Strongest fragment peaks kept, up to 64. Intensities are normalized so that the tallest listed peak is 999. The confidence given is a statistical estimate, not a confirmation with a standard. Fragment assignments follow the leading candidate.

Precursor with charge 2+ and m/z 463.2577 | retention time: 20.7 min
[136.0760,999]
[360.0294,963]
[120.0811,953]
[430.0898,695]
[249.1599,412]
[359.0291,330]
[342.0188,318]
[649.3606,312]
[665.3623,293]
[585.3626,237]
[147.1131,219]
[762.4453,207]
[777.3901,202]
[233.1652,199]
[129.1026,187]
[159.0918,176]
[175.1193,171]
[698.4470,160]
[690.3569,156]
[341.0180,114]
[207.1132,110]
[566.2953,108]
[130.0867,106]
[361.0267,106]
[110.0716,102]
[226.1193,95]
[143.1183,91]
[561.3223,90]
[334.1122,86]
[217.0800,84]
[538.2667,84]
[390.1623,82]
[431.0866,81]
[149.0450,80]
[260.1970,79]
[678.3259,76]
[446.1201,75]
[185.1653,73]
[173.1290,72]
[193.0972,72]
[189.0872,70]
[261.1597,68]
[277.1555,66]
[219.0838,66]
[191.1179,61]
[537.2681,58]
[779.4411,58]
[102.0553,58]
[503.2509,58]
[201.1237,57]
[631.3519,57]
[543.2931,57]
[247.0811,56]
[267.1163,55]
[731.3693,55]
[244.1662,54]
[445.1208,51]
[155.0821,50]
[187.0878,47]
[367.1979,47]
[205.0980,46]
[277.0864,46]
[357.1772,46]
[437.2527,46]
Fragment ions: [(102.0553, "immonium E"), (129.1026, "y1-18"), (130.0867, "y1-17"), (136.0760, "immonium Y"), (147.1131, "y1"), (249.1599, "a2"), (260.1970, "y2"), (277.1555, "b2"), (503.2509, "int(LEM[+15.9949]L)"), (585.3626, "y5-64"), (631.3519, "y5-18"), (649.3606, "y5"), (698.4470, "y6-64"), (762.4453, "y6")]
Best hit: YLEM[+15.9949]LLK 99%
Mods: oxidation on M4
Formula: C43H72N8O12S
Monoisotopic mass: 924.4990 Da
Error: +1.9 ppm
Share of listed intensity explained: 30%
Bond coverage: 4 of 6
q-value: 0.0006
Protein match: Type I restriction modification DNA specificity domain-containing protein (VC_1768, Q9KR75)
Organism: Vibrio cholerae
Measured neutral mass: 924.501 Da
Order not fixed by the main ion series: E3-L5

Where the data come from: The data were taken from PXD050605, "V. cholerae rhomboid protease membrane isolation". Organism: Vibrio cholerae O1 biovar El Tor str. N16961. Sample details: strain: N16961; material: membrane fraction; fraction: gel band 10. Enzyme: trypsin. Measurements were performed with Orbitrap Fusion Lumos as the instrument.